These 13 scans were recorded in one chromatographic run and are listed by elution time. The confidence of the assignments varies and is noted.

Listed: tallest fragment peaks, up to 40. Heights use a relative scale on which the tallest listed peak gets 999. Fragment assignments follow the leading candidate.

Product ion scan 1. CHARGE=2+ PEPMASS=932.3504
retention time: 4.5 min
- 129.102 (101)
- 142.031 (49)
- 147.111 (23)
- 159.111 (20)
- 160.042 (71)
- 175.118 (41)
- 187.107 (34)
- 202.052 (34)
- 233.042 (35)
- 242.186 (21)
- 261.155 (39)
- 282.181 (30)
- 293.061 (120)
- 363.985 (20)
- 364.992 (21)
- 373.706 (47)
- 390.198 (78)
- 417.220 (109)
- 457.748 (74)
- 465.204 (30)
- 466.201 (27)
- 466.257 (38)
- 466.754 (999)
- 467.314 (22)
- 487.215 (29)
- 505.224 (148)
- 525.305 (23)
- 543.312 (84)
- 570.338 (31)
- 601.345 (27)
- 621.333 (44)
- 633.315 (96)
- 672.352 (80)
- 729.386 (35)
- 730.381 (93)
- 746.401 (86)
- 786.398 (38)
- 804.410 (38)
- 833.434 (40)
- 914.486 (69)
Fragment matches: -
ID: unknown

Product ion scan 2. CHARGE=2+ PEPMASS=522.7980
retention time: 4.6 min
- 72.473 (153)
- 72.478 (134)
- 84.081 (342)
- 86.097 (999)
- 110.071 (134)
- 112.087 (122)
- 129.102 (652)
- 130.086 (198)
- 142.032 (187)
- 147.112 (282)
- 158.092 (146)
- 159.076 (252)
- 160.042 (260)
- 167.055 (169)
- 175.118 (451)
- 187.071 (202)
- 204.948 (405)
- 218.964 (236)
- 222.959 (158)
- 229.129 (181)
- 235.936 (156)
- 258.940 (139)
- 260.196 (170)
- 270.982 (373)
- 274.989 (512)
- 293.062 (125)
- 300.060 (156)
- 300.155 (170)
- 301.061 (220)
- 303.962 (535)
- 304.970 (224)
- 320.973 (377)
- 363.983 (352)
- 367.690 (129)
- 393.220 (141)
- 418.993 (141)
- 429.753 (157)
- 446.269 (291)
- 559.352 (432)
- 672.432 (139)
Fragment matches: -
ID: none found

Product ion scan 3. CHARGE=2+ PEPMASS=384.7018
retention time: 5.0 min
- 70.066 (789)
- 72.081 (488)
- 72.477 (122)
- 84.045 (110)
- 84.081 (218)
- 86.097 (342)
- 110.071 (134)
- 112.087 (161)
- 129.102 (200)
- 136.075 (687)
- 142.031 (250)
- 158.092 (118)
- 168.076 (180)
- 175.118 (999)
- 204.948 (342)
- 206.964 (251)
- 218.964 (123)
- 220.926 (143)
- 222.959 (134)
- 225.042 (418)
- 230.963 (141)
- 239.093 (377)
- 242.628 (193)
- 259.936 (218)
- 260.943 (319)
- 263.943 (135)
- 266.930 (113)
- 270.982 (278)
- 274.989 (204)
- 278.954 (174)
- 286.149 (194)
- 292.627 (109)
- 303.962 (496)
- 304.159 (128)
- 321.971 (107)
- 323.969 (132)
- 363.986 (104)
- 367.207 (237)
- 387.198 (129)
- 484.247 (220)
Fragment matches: 175.118: y1 +R, 387.198: y3 +PD, 484.247: y4 +P, 242.628: y4++, 168.076: b2-H2O, 158.092: a2, 70.066: immonium P, 72.081: immonium V, 84.045: immonium Q-NH3, 112.087: immonium R-NH3
ID: QGVPPDR [40%]

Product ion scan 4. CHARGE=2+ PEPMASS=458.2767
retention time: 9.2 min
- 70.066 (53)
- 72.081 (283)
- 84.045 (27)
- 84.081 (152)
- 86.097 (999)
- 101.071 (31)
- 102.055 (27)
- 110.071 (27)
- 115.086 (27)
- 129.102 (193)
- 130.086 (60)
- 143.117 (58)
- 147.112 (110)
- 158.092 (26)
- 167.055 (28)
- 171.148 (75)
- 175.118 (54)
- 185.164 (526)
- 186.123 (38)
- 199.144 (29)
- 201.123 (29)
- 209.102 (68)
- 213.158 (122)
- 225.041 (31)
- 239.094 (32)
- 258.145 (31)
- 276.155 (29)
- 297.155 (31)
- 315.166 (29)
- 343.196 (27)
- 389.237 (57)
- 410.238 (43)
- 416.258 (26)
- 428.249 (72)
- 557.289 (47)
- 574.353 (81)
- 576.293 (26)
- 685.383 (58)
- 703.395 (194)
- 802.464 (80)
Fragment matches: 147.112: y1 +K, 276.155: y2 +E, 389.237: y3 +L, 574.353: y5 +GK, 703.395: y6 +E, 802.464: y7 +V, 213.158: b2 +IV, 129.102: y1-H2O, 130.086: y1-NH3, 258.145: y2-H2O, 685.383: y6-H2O, 343.196: y6-H2O++, 185.164: a2, 186.123: internal GK, 297.155: internal EGK-H2O, 315.166: internal EGK, 428.249: internal EGKL, 72.081: immonium V, 84.045: immonium E-H2O, 84.081: immonium K-NH3, 86.097: immonium L/I, 102.055: immonium E
ID: IVEGKLEK [95%]
Calculated mass: 914.5437 Da
Source protein: Elongation factor Ts (tsf, A0A0K2GC36)

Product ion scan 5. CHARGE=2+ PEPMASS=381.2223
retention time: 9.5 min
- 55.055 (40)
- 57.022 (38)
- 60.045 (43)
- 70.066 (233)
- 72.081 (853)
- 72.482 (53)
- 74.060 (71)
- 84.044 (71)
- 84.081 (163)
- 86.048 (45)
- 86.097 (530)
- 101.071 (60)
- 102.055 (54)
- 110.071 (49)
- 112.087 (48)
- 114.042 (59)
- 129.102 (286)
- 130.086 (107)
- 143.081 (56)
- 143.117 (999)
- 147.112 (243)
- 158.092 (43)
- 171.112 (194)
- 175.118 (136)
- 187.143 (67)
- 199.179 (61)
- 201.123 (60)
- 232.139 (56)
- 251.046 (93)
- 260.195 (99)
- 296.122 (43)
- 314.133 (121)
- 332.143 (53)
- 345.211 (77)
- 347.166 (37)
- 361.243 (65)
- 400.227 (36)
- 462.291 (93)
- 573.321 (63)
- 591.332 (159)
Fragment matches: 147.112: y1 +K, 260.195: y2 +L, 361.243: y3 +T, 462.291: y4 +T, 591.332: y5 +E, 171.112: b2 +AV, 129.102: y1-H2O, 130.086: y1-NH3, 573.321: y5-H2O, 143.117: a2, 314.133: internal ETT-H2O, 332.143: internal ETT, 72.081: immonium V, 74.060: immonium T, 84.044: immonium E-H2O, 84.081: immonium K-NH3, 86.097: immonium L/I, 102.055: immonium E
ID: AVETTLK [90%]
Calculated mass: 760.4331 Da
Source protein: TonB protein (NITMOv2_3698, A0A0K2GGK2)

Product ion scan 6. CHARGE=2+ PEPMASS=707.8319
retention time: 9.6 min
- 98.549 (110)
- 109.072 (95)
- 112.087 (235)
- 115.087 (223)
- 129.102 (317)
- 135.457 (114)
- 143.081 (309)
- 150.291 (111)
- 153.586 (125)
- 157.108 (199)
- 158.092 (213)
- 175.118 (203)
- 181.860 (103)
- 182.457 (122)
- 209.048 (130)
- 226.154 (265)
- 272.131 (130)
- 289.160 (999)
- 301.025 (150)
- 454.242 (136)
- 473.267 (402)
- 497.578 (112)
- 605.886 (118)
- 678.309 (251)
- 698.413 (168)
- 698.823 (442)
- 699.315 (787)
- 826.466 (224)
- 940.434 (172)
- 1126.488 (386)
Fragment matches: 175.118: y1 +R, 289.160: y3 +GG, 454.242: b4, 940.434: b9, 157.108: y1-H2O, 158.092: y1-NH3, 272.131: y3-NH3, 698.823: parent-H2O++, 699.315: parent-NH3++, 112.087: immonium R-NH3
ID: RPAEASAQEADGGR [65%]

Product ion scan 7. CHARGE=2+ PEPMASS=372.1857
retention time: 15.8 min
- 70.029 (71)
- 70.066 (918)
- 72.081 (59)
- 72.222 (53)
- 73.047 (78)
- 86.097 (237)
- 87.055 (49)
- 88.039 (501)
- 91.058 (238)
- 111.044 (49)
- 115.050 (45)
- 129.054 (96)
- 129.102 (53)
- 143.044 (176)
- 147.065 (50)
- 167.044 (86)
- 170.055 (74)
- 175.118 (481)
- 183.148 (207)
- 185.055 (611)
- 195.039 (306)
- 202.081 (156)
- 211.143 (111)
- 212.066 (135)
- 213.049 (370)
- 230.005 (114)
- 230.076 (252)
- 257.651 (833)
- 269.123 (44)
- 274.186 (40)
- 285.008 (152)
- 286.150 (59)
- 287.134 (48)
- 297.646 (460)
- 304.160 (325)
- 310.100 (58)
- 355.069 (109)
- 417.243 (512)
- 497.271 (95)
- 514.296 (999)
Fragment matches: -
ID: unidentified

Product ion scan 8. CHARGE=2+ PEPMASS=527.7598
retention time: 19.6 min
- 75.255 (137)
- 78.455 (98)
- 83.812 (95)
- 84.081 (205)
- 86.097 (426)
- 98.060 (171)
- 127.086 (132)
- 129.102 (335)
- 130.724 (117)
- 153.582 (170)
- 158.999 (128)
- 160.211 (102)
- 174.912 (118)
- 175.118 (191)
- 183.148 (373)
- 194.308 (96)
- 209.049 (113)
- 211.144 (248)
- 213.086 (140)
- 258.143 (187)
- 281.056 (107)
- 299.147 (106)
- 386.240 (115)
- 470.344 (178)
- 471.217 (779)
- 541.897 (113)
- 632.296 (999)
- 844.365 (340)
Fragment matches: 175.118: y1 +R, 632.296: y6, 471.217: y9++ +PPD, 211.144: b2 +LP, 183.148: a2, 213.086: internal PD, 86.097: immonium L/I
ID: LPPDPSEGSR [75%]

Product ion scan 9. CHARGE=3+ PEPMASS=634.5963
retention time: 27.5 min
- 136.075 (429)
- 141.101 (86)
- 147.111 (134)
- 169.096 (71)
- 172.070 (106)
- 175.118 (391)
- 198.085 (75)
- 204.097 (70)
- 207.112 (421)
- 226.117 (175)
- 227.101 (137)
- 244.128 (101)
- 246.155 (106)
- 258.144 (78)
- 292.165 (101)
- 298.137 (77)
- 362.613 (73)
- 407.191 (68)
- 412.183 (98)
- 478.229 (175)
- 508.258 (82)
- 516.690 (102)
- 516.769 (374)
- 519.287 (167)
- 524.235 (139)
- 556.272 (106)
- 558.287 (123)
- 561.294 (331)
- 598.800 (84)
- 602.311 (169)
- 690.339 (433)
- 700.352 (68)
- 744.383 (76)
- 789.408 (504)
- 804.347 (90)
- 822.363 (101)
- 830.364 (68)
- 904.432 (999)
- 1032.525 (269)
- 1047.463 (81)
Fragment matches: -
ID: no reliable match
Seems to contain ions of: AYKDVESAVER (2+, m/z 633.82): 175.118: y1, 478.229: b4, 690.339: y6, 789.408: y7, 904.432: y8, 1032.525: y9

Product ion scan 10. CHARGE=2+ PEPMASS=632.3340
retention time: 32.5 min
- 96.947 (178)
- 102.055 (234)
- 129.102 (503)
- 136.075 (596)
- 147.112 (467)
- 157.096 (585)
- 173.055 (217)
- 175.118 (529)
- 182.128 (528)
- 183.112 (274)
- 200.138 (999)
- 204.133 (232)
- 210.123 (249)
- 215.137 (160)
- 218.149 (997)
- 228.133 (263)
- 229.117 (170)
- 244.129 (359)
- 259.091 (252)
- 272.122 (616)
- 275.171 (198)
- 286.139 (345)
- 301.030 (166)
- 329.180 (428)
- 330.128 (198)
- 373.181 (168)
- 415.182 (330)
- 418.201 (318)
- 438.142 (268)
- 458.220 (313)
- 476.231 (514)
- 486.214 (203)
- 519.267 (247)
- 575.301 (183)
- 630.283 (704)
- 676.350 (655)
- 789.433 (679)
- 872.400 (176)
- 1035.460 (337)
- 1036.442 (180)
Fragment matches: -
ID: no reliable match

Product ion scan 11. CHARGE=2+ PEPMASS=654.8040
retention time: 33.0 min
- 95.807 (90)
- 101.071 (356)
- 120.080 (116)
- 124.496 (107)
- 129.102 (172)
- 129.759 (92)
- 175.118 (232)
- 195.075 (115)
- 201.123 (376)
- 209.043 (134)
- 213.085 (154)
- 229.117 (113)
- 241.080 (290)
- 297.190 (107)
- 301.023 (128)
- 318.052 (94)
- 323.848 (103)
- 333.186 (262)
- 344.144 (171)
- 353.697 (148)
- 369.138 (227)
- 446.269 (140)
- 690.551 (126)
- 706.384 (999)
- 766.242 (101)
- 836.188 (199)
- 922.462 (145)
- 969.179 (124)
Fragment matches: 175.118: y1 +R, 333.186: y3 +SA, 446.269: y4 +L, 706.384: y6 +PY, 353.697: y6++, 922.462: y8 +TD, 241.080: b2-H2O, 369.138: b3-H2O, 201.123: internal LS, 213.085: internal DP, 101.071: immonium Q
ID: EEQTDPYLSAR [95%]
Calculated mass: 1307.5994 Da
Source protein: Lon protease (lon, A0A0K2GCP9)

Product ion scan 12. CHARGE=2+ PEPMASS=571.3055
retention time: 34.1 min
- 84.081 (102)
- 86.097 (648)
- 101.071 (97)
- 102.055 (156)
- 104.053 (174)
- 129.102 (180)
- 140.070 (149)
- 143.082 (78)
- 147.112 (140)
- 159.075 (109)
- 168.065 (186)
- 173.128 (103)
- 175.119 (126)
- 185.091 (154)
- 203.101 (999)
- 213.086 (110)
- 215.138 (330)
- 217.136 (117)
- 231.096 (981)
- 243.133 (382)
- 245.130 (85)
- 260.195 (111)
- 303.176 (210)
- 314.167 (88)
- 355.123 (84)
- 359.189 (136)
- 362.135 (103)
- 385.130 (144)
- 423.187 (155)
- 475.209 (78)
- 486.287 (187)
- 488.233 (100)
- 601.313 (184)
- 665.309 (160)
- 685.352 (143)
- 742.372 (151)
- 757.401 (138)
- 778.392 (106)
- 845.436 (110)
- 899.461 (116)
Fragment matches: 147.112: y1 +K, 260.195: y2 +I, 486.287: y4 +PE, 757.401: y7 +AEA, 899.461: y9 +AA, 243.133: b2 +LE, 314.167: b3 +A, 129.102: y1-H2O, 215.138: a2, 84.081: immonium K-NH3, 86.097: immonium L/I, 102.055: immonium E
ID: LEAAAEAPEIK [90%]
Calculated mass: 1140.6027 Da
Source protein: CYTH and CHAD domain-containing protein (NITMOv2_4734, A0A0K2GJH4)
Apparently also in the isolation window: TEMILEM[Oxidation]EK (2+, m/z 570.27): 231.096: b2, 362.135: b3, 423.187: y3, 665.309: y5, 778.392: y6

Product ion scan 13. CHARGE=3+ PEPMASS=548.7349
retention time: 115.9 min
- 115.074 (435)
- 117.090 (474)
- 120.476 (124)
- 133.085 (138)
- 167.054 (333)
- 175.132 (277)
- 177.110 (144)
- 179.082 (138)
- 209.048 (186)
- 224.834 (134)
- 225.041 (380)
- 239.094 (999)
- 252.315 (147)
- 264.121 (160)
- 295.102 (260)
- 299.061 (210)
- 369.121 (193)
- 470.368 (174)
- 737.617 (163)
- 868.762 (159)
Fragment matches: -
ID: not identified

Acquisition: Source species: Nitrospira moscoviensis. The sample: run type: fraction series; strain: M-1; genome: NZ_CP011801.1; material: cells; medium: NOB mineral salts medium with nitrite; setting: membrane bioreactor, steady state; extract: soluble protein fraction, high pH reversed-phase fractionated; fraction: high pH fraction 1. Proteins were cut into peptides with trypsin. Instrument | Q Exactive.